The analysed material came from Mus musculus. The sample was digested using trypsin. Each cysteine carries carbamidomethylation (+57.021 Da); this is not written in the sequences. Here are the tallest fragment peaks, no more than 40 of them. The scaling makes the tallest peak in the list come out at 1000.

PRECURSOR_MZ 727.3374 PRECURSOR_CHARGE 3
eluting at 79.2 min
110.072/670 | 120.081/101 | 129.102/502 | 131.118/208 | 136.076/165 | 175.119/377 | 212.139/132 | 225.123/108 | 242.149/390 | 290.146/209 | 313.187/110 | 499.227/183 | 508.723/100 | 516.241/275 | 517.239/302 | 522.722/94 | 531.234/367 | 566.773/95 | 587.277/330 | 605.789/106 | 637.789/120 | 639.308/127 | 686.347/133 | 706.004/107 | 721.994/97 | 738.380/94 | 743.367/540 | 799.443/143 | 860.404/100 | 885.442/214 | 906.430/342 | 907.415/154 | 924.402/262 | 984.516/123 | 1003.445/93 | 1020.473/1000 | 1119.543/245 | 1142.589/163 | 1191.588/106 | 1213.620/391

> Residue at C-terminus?
R, that is, arginine.

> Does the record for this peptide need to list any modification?
Yes, the peptide is modified: oxidation on M2.

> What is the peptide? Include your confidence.
KM(+15.99)NSWFNHVNYGVAPEDR - confident

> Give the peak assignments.
175.119 y(1) | 290.146 y(2) | 516.241 y(4) | 587.277 y(5) | 686.347 y(6) | 743.367 y(7) | 906.430 y(8) | 1020.473 y(9) | 1119.543 y(10) | 924.402 b(7) | 531.234 b(8)++ | 637.789 b(10)++ | 1003.445 b(17)++ | 212.139 b(2)-CH4SO | 860.404 b(7)-CH4SO | 522.722 b(8)-NH3++ | 706.004 prec-CH4SO+++ | 110.072 Imm-H | 120.081 Imm-F | 136.076 Imm-Y
Probable co-eluting peptide: LQAGTVFVNTYNK (2+, m/z 727.89): 242.149 b(2) | 313.187 b(3) | 639.308 y(5) | 738.380 y(6) | 885.442 y(7) | 984.516 y(8) | 1142.589 y(10) | 1213.620 y(11)